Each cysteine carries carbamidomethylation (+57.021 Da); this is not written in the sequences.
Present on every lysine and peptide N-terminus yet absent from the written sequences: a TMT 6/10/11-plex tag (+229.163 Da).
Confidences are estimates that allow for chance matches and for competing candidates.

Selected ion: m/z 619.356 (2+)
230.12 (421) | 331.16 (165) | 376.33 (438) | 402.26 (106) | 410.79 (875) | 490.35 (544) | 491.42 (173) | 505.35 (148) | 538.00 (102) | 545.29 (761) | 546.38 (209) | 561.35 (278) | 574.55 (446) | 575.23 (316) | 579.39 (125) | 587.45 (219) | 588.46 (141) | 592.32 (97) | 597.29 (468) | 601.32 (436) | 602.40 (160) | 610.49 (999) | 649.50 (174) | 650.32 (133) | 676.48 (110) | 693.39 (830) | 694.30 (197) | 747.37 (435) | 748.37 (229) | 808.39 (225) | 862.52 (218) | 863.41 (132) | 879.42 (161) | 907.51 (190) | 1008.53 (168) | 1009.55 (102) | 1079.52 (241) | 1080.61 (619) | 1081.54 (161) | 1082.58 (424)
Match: TVDTSEK
Estimated probability: 0.99
Mods: only the fixed ones | Formula: C47[13C]8H94N10[15N]2O19 | Monoisotopic mass: 1236.6967 Da | Backbone bonds with an ion: 6 of 6 | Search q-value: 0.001 | Stretches of unproven order: none
Fragment annotation: 376.33 (y1), 505.35 (y2), 592.32 (y3), 693.39 (y4), 808.39 (y5), 907.51 (y6), 331.16 (b1), 545.29 (b3), 862.52 (b6), 402.26 (a2), 610.49 (precursor-H2O^2), 546.38 (b3+i), 694.30 (y4+i), 863.41 (b6+i)

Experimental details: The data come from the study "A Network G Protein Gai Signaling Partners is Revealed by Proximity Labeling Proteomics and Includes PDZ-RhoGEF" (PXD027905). The sample under study is from Homo sapiens. The peptides result from digestion with trypsin. Fragmentation was carried out by CID, with Orbitrap Fusion as the instrument. Expect fragment mass errors of up to 0.5 m/z.